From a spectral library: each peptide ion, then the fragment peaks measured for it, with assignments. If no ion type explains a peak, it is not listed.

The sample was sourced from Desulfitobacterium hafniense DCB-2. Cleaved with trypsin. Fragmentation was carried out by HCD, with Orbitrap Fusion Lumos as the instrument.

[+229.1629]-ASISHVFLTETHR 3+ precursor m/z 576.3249
588.361   1.00 b4+
110.072   0.90 H immonium
903.475   0.46 y7+
363.215   0.32 b5++
570.350   0.30 b4-H2O+
501.328   0.28 b3+
175.121   0.21 y1+
756.406   0.20 y6+
643.321   0.18 y5+
388.243   0.18 b2+
354.209   0.17 b5-H2O++
725.421   0.14 b5+
1002.544   0.13 y8+
413.229   0.10 y3+
473.333   0.10 a3+
295.154   0.08 y2-NH3+
560.366   0.08 a4+
697.426   0.06 a5+
412.749   0.06 b6++
120.082   0.06 F immonium
301.210   0.05 b1+
230.172   0.05 tag ion
542.273   0.05 y4+
886.453   0.05 y7-NH3+
239.116   0.05 internal-TH
396.203   0.04 y3-NH3+
312.181   0.04 y2+
197.105   0.04 internal-SH-CO
885.465   0.04 y7-H2O+
209.142   0.03 internal-HV-CO
707.411   0.03 b5-H2O+
626.295   0.03 y5-NH3+
158.094   0.03 y1-NH3+
360.248   0.03 a2+
233.167   0.03 internal-FL-CO
219.151   0.02 internal-VF-CO
483.318   0.02 b3-H2O+
225.100   0.02 internal-SH
247.146   0.02 internal-VF
739.383   0.02 y6-NH3+
237.137   0.02 internal-HV
261.162   0.02 internal-FL
486.283   0.02 b7++
273.215   0.02 a1+
738.395   0.02 y6-H2O+
Probability correct: 99%

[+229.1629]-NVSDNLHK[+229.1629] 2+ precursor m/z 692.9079
230.172   1.00 tag ion
376.280   0.65 y1+
645.347   0.50 b4+
344.216   0.44 b1+
513.340   0.37 y2+
415.291   0.32 a2+
759.389   0.26 b5+
316.221   0.22 a1+
443.286   0.22 b2+
530.319   0.19 b3+
740.468   0.19 y4+
872.473   0.16 b6+
943.536   0.15 y6+ iso1
942.530   0.15 y6+
110.072   0.13 H immonium
Probability correct: 99%

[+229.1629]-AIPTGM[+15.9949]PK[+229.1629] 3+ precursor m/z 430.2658
414.297   1.00 b2+
473.335   0.82 y2+
301.212   0.40 b1+
376.281   0.34 y1+
230.173   0.25 tag ion
669.423   0.23 b5+
386.302   0.16 a2+
237.171   0.12 y2++
273.216   0.07 a1+
612.401   0.07 b4+
409.269   0.07 p-CH4SO+++ iso1
408.935   0.06 p-CH4SO+++
651.412   0.04 b5-H2O+
641.428   0.03 a5+
238.122   0.03 internal-PTG-H2O
594.390   0.02 b4-H2O+
584.406   0.02 a4+
256.133   0.02 internal-PTG
511.352   0.01 b3+
556.374   0.01 y3-CH4SO+
Probability correct: 99%

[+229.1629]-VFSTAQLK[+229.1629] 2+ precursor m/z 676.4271
230.173   1.00 tag ion
329.242   0.41 b1+
301.247   0.35 a1+
376.280   0.30 y1+
863.493   0.24 b6+
1023.616   0.24 y7+
489.366   0.21 y2+
476.313   0.20 b2+
664.395   0.18 b4+
735.433   0.17 b5+
563.346   0.16 b3+
876.546   0.15 y6+
688.464   0.15 y4+
617.426   0.15 y3+
789.513   0.09 y5+
976.578   0.08 b7+
636.400   0.07 a4+
835.497   0.07 a6+
646.384   0.07 b4-H2O+
448.318   0.06 a2+
600.399   0.05 y3-NH3+
535.351   0.05 a3+
707.438   0.04 a5+
717.422   0.04 b5-H2O+
545.336   0.03 b3-H2O+
667.918   0.02 p-NH3++
667.424   0.02 p-H2O++
120.082   0.02 F immonium
200.105   0.02 internal-AQ
388.187   0.02 internal-STAQ
599.415   0.02 y3-H2O+
301.154   0.02 internal-TAQ
948.583   0.02 a7+
1006.592   0.01 y7-NH3+
1005.606   0.01 y7-H2O+
Probability correct: 99%

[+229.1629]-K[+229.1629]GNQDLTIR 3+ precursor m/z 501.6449
175.121   1.00 y1+
230.173   0.43 tag ion
557.843   0.32 b6++
608.368   0.26 b7++
599.362   0.20 y5-H2O+
158.095   0.17 y1-NH3+
379.756   0.17 b3++
443.786   0.16 b4++
496.306   0.16 p-NH3+++ iso1
187.147   0.16 internal-LT-CO
271.180   0.16 y2-NH3+
495.974   0.15 p-NH3+++
916.497   0.13 y8+
389.256   0.11 y3+
288.207   0.10 y2+
617.371   0.09 y5+
492.788   0.08 b5-NH3++
294.222   0.08 b1++
215.142   0.08 internal-LT
322.733   0.06 b2++
372.230   0.06 y3-NH3+
495.644   0.04 p-H2O+++
745.431   0.04 y6+
484.331   0.04 y4-H2O+
112.088   0.04 R-NH3 immonium
Probability correct: 99%

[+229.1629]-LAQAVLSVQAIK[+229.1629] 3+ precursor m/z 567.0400
613.393   1.00 b4+
712.463   0.65 b5+
376.280   0.51 y1+
560.403   0.46 y3+
489.365   0.44 y2+
542.356   0.38 b3+
894.569   0.33 b7-H2O+
688.462   0.31 y4+
825.547   0.17 b6+
671.436   0.15 y4-NH3+
912.580   0.14 b7+
230.173   0.14 tag ion
414.296   0.10 b2+
159.114   0.09 internal-SV-CO
585.398   0.08 a4+
874.564   0.07 y6+
684.467   0.07 a5+
343.258   0.07 b1+
228.137   0.05 internal-VQ
787.531   0.05 y5+
670.452   0.05 y4-H2O+
187.110   0.04 internal-SV
200.105   0.04 internal-AQ
994.641   0.04 b8-H2O+ iso1
993.638   0.04 b8-H2O+
183.115   0.04 internal-LS-H2O
201.125   0.03 internal-LS
514.361   0.03 a3+
101.072   0.03 Q immonium
315.170   0.03 internal-SVQ
172.110   0.02 internal-AQ-CO
987.649   0.02 y7+
315.263   0.02 a1+
524.340   0.02 b3-H2O+
857.539   0.02 y6-NH3+
299.175   0.01 internal-QAV
386.207   0.01 internal-SVQA
797.553   0.01 a6+
884.585   0.01 a7+
359.253   0.01 y1-NH3+
Probability correct: 99%